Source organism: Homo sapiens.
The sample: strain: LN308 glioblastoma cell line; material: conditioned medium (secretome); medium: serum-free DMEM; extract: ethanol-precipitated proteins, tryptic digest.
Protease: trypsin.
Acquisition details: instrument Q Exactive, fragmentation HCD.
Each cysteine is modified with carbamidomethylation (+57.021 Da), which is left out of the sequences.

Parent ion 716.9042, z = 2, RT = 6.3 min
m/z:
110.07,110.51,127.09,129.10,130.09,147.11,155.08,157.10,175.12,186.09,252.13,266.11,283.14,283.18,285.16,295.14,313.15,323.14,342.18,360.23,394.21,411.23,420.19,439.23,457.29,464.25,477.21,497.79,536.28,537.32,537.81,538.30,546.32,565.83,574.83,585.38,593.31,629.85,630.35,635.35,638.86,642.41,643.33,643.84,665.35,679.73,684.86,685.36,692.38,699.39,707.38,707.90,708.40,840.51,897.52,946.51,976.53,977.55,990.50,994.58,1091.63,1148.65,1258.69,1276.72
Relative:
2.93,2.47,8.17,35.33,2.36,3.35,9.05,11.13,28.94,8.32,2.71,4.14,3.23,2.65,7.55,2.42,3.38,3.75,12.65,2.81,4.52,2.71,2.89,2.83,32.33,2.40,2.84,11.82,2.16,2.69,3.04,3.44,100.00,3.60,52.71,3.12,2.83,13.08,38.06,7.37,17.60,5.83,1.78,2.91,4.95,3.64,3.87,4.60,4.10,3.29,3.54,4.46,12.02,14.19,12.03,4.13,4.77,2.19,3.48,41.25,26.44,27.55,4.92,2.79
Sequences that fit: {"GVQGPPGPTGKPGKR": "99%"}
Modifications: none
Formula: C62H105N21O18
Calculated monoisotopic mass: 1431.7946 Da
Precursor mass error: -0.6 ppm
Observed mass: 1431.794 Da
Assignments:
ion	m/z
internal GP-CO	127.09
a2	129.10
internal GP	155.08
b2	157.10
y1	175.12
internal QG	186.09
internal GPP	252.13
internal QGP	283.14
internal GKP	283.18
b3	285.16
internal GPTG	313.15
b4	342.18
y3	360.23
a5	411.23
b5	439.23
y4	457.29
y10²⁺	497.79
b6	536.28
y11-H2O²⁺	537.32
y11-NH3²⁺	537.81
y11²⁺	546.32
y12-H2O²⁺	565.83
y12²⁺	574.83
y5	585.38
b7	593.31
b14²⁺	629.85
y13-NH3²⁺	630.35
y13²⁺	638.86
y6	642.41
precursor-H2O²⁺	707.90
precursor-NH3²⁺	708.40
y8	840.51
y9	897.52
b11	976.53
y10-NH3	977.55
y10	994.58
y11	1091.63
y12	1148.65
b14	1258.69
y13	1276.72